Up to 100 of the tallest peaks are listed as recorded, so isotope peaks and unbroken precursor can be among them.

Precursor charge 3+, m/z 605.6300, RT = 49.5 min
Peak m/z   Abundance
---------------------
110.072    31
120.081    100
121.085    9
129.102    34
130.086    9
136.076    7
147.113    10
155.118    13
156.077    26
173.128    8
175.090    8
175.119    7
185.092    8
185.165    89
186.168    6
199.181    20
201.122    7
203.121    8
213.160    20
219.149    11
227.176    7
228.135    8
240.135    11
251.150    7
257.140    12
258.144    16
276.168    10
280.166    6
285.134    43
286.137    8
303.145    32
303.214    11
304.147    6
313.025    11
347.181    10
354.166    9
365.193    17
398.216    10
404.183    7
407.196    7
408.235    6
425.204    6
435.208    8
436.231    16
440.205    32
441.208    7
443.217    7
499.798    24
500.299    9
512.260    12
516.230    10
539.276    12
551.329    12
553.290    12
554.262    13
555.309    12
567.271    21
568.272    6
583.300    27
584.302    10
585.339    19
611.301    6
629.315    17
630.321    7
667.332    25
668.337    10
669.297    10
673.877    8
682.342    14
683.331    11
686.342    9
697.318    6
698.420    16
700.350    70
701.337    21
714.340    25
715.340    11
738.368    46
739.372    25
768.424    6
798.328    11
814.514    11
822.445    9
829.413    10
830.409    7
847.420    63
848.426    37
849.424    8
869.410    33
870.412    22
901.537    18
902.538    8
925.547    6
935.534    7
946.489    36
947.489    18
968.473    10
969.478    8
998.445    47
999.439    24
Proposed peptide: KEEELAFVMANLHFH
Posterior probability: 0.90
Modified residues: none | Formula: C83H123N21O23S | Mass error: -7.7 ppm | Bonds covered: 12 of 14 | Taxon: Homo sapiens | Observed mass: 1813.868 Da | Residues the ladder does not order: K1-E2
Annotated peaks: 120.081 -> imm F | 700.350 -> b6 | 847.420 -> b7 | 738.368 -> y6 | 285.134 -> y2-H2O | 848.426 -> b7 13C | 946.489 -> b8 | 869.410 -> y7 | 303.145 -> y2 | 440.205 -> y3 | 110.072 -> imm H | 156.077 -> y1 | 667.332 -> y5 | 739.372 -> y6 13C | 870.412 -> y7 13C | 947.489 -> b8 13C | 629.315 -> b5 | 365.193 -> NLH internal | 436.231 -> ANLH internal | 258.144 -> b2 | 682.342 -> b6-H2O | 553.290 -> y4 | 512.260 -> NLHF internal | 240.135 -> b2-H2O | 683.331 -> b6-NH3 | 398.216 -> LHF internal | 516.230 -> b4 | 968.473 -> y8 | 668.337 -> y5 13C | 829.413 -> b7-H2O | 121.085 -> imm F 13C | 849.424 -> b7 13C2 | 286.137 -> y2-H2O 13C | 228.135 -> NL internal | 185.092 -> b3-H2O^2+ | 435.208 -> y7^2+ | 969.478 -> y8 13C | 630.321 -> b5 13C | 251.150 -> LH internal | 830.409 -> b7-H2O 13C | 443.217 -> EELA internal | 441.208 -> y3 13C | 611.301 -> b5-H2O | 304.147 -> y2 13C

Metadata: The sample derives from Homo sapiens. How were the ions fragmented? By HCD.